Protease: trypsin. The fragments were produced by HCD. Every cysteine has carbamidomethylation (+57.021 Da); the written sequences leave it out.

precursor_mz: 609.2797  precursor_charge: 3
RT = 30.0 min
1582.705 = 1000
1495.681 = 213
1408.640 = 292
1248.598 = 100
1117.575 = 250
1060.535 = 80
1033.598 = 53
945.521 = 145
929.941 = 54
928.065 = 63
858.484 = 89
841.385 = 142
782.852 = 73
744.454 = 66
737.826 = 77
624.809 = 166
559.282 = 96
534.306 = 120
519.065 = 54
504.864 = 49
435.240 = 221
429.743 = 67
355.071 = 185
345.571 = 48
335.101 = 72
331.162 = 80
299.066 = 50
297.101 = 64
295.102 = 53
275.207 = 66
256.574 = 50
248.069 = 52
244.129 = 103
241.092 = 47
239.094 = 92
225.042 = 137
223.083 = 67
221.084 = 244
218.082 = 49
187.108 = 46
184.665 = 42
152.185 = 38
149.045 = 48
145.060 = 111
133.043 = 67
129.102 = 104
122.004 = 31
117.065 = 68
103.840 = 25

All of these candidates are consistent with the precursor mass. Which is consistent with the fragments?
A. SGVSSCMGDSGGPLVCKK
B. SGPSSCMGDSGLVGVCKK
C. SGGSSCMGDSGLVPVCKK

Choice A, SGVSSCMGDSGGPLVCKK. Ion matches (b and y): 19 for A, 5 for B and 5 for C.

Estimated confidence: 99%
Peaks accounted for: 275.207 = y2 | 435.240 = y3 | 534.306 = y4 | 744.454 = y6 | 858.484 = y8 | 429.743 = y8^2 | 945.521 = y9 | 1060.535 = y10 | 1117.575 = y11 | 559.282 = y11^2 | 1248.598 = y12 | 624.809 = y12^2 | 1408.640 = y13 | 1495.681 = y14 | 1582.705 = y15 | 841.385 = y16^2 | 145.060 = b2 | 244.129 = b3 | 331.162 = b4 | 129.102 = y1-18 | 782.852 = y15-18^2 | 117.065 = a2 | 187.108 = internal VS | 248.069 = internal SC | 335.101 = internal SSC | 133.043 = Imm-C(cam)